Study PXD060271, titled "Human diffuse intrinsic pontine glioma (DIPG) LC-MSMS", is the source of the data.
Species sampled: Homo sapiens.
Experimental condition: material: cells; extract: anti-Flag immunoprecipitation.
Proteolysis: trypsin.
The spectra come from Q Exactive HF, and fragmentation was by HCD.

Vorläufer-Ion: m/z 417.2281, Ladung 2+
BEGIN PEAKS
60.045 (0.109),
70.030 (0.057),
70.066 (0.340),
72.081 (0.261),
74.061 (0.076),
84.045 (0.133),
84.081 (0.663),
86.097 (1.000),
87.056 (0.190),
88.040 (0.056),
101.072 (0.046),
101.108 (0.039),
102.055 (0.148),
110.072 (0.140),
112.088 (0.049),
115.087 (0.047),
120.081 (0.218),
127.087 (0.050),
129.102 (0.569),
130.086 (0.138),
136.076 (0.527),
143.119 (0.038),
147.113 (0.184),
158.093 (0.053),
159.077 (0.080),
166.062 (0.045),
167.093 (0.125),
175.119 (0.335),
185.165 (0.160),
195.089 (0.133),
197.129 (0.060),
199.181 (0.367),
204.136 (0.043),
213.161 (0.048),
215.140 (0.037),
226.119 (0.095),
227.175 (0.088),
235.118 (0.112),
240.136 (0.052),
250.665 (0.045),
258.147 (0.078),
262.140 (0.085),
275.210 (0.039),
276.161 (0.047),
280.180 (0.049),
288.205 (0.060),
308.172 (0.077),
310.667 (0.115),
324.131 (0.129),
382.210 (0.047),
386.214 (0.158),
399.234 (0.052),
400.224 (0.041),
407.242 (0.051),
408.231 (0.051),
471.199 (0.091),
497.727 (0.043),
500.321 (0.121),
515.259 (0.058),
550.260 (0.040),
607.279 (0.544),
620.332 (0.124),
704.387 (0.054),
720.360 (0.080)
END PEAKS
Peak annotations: S immonium at 60.045; L/I immonium at 86.097; N immonium at 87.056; R-NH3 immonium at 112.088; y1-NH3 at 158.093; y1 at 175.119; a2 at 199.181; b2 at 227.175; y5 at 550.260; y6 at 607.279; y7 at 720.360
Best candidate: LLGSNSSR, probability 95%
Modified residues: none | Mass error: +1.6 ppm | Intensity explained: 31% | Bonds covered: 4 of 7 | Order not fixed by the main ion series: S4-S7